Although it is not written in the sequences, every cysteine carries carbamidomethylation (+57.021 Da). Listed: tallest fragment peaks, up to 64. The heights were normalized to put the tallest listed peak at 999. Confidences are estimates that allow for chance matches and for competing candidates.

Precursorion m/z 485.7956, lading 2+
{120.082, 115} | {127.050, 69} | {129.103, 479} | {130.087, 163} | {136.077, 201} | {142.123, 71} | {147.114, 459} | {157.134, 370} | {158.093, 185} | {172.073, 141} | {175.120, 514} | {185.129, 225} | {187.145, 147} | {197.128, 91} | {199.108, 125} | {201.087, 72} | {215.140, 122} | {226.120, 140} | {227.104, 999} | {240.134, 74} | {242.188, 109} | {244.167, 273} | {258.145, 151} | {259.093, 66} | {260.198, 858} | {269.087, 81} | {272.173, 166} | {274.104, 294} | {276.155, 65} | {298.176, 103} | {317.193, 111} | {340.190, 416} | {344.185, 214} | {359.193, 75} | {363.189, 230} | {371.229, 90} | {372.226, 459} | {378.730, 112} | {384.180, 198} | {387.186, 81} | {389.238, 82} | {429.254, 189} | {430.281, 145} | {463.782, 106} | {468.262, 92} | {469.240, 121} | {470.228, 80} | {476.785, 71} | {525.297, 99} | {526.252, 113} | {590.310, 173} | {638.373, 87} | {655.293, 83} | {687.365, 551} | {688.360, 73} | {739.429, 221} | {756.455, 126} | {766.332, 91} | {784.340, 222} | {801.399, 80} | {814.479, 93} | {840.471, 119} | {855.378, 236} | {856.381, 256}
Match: LTTLNRPR
Confidence in the match: 90%
Modifications: none; Molecular formula: C41H75N15O12; Monoisotopic mass: 969.5720 Da; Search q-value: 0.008; Precursor neutral mass: 969.577 Da; Order not fixed by the main ion series: T3-R6
Assignments: 158.093 y1-NH3, 175.120 y1, 187.145 a2, 197.128 b2-H2O, 215.140 b2, 272.173 y2, 298.176 b3-H2O, 378.730 y6^2+, 429.254 y7^2+, 638.373 y5-NH3, 739.429 y6-NH3, 756.455 y6, 840.471 y7-NH3

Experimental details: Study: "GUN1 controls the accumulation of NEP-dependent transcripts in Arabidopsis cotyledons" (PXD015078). The sample originates from Arabidopsis thaliana. Sample conditions: strain: Col-0; genotype: wild type; material: seedlings (cotyledons); treatment: lincomycin; time: 6 days after sowing; extract: soluble protein fraction. Proteolysis was carried out with trypsin. Analysis was carried out on Q Exactive.